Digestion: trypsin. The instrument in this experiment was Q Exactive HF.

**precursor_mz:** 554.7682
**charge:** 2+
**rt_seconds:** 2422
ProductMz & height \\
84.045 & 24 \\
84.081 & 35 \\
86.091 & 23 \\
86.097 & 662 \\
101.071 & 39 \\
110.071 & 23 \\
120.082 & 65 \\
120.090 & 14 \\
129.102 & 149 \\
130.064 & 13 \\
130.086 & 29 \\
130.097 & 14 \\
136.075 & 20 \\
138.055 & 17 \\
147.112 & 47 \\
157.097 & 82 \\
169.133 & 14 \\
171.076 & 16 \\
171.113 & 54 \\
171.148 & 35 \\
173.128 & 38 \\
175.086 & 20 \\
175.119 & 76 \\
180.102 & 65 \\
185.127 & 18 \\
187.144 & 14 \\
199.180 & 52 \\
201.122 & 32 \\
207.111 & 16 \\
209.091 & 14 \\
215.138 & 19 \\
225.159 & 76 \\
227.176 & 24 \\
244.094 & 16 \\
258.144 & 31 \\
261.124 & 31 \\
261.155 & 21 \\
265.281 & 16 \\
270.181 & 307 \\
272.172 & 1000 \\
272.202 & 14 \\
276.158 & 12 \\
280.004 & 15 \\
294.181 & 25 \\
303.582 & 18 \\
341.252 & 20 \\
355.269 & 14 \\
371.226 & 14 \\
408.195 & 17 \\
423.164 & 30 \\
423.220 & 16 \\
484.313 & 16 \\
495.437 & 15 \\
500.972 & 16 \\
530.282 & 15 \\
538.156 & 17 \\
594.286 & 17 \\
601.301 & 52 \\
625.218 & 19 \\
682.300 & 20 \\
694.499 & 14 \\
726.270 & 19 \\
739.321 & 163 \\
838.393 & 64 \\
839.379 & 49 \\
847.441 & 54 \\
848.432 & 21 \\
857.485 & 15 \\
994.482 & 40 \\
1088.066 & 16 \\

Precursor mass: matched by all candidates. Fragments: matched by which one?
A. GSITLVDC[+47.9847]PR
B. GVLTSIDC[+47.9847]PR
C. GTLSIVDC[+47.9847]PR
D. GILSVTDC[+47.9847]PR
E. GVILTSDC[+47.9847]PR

E
Totals of matched b and y ions: 4 for A, 6 for B, 3 for C, 5 for D and 8 for E.

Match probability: 90%
Peaks accounted for: 175.119 is y1, 272.172 is y2, 423.164 is y3, 625.218 is y5, 726.270 is y6, 157.097 is b2, 270.181 is b3, 484.313 is b5, 129.102 is a2, 187.144 is int LT-CO, 199.180 is int IL-CO, 215.138 is int LT, 227.176 is int IL, 86.097 is imm L/I